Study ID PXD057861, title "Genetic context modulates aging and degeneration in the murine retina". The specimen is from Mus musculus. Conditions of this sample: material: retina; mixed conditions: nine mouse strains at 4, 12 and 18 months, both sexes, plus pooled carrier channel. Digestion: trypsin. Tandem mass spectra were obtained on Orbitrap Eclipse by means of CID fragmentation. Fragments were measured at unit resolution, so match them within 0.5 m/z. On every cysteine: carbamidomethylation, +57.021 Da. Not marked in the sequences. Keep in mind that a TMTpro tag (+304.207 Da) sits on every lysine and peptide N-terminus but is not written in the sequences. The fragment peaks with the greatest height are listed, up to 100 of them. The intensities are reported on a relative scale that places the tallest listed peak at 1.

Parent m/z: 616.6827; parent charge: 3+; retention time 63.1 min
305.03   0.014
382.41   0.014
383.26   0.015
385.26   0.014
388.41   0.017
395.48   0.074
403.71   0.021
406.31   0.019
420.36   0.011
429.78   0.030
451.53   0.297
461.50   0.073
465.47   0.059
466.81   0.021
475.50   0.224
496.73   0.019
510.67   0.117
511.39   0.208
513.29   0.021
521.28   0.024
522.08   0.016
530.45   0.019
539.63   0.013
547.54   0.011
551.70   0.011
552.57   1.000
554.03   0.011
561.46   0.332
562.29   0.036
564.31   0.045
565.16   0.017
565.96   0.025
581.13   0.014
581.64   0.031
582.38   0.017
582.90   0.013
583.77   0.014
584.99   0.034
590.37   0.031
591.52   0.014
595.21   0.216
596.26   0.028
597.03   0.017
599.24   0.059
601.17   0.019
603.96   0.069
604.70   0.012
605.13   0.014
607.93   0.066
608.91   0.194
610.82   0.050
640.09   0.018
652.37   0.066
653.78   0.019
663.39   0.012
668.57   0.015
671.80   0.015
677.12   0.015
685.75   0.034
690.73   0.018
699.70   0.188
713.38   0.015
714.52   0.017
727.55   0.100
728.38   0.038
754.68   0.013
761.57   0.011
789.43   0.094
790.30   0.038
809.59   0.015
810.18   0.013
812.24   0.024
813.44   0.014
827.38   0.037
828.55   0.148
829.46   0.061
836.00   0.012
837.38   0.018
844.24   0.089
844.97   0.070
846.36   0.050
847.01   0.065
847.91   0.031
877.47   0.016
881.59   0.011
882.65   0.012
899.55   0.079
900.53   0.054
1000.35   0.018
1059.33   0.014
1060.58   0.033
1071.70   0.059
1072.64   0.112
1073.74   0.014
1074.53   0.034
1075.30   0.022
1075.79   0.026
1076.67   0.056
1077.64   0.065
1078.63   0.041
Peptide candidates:
1. TFVHCATIYK (0.98)
Mods: only the fixed ones | Share of listed intensity explained: 52% | Backbone bonds with an ion: 6 of 9 | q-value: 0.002 | Measured neutral mass: 1847.026 Da | Order not fixed by the main ion series: T1-V3, I8-Y9
Peak annotations:
y1 451.53
b5(2+) 475.50
b6(2+) 510.67
b7-H2O(2+) 552.57
b7(2+) 561.46
b8-H2O(2+) 608.91
b3 652.37
b9(2+) 699.70
y3 727.55
y3+i 728.38
b4 789.43
b4+i 790.30
y4 828.55
y4+i 829.46
y5 899.55
y5+i 900.53